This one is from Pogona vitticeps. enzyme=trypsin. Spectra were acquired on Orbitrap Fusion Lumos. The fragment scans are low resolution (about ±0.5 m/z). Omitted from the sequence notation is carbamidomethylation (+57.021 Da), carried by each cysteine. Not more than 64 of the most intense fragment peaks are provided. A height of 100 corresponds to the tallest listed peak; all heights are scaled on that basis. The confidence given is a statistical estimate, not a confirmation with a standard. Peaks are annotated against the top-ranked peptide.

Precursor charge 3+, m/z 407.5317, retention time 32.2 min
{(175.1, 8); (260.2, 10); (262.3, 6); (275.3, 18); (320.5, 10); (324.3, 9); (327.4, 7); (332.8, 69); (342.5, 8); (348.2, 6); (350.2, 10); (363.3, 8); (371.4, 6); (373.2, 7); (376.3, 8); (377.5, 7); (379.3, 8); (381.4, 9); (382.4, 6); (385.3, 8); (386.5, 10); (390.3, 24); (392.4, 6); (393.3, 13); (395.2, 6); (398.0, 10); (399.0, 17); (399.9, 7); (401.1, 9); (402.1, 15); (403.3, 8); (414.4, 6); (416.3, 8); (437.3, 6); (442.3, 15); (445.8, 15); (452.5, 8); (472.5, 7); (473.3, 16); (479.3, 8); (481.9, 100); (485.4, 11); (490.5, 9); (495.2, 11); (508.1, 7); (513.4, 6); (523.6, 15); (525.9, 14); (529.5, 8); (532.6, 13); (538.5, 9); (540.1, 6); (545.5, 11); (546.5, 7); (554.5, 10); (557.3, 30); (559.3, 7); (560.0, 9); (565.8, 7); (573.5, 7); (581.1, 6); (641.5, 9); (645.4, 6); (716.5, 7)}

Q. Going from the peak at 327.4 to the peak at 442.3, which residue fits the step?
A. Gap 114.9: aspartate (D), residue mass 115.0.

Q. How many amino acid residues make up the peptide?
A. It has 10 residues.

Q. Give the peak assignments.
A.
| m/z | ion |
|---|---|
| 332.8 | y5++ |
| 557.3 | b5 |
| 390.3 | y6++ |
| 442.3 | b4 |
| 393.3 | y3 |
| 175.1 | y1 |
| 327.4 | b3 |
| 262.3 | y2 |

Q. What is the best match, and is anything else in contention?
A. {"RGLDDDRMSR": "99%"}

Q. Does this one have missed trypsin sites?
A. Total missed: 2 (after R1 and R7).

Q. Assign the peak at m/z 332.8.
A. The ion observed at m/z 332.8 is y5++. It represents the last 5 residues (DRMSR), charge 2+.

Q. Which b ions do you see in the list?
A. b3, b4 and b5.

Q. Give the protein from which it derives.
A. Eukaryotic translation initiation factor 3 subunit A (EIF3A, A0ABM5G1Q7), residues 1209 to 1218.